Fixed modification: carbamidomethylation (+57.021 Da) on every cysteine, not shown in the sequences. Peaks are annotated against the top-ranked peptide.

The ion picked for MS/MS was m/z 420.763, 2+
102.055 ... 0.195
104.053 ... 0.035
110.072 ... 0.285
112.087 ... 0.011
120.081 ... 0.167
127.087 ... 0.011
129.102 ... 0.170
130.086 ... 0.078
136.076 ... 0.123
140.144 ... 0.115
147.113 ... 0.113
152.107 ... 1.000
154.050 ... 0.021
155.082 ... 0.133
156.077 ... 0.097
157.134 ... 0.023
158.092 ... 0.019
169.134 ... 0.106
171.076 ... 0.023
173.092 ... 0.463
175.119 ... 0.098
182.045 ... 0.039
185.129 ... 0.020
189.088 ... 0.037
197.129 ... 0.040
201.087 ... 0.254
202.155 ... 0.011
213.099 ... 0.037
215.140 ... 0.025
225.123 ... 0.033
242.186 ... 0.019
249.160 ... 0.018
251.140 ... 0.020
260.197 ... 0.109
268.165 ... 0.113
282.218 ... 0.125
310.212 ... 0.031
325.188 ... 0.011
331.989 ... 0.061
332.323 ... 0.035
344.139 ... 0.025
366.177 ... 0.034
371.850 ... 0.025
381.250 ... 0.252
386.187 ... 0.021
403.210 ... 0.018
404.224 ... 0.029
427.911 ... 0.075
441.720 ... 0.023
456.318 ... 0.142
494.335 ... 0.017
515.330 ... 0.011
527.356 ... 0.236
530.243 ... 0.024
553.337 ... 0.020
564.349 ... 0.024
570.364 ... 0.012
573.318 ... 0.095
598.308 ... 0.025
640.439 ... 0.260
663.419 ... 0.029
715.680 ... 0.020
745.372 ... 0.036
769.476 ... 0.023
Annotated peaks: {"173.092": "a2", "640.439": "y5", "201.087": "b2", "381.250": "internal LAK[Crotonyl]", "527.356": "y4", "102.055": "E immonium", "129.102": "y1-H2O", "456.318": "y3", "147.113": "y1", "260.197": "y2", "130.086": "y1-NH3", "769.476": "y6", "242.186": "y2-H2O", "494.335": "internal LAK[Crotonyl]L"}
Leading candidate: AELAK[Crotonyl]LK
P(correct): 99%
Close rivals: -
Chemical formula: C39H69N9O11
Monoisotopic mass: 839.5117 Da
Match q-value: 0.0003
Protein: Phosphoenolpyruvate-protein phosphotransferase (ptsI, P08839)
Position in protein: 251-257
Taxon: Escherichia coli

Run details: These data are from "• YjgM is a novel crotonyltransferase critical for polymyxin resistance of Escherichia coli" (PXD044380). Source species: Escherichia coli. Conditions of this sample: material: whole-cell protein; genotype: wild type; extract: crotonyl-lysine peptide enrichment. Proteolysis was carried out with trypsin. The peptide ions were fragmented by HCD; the mass spectrometer was Q Exactive.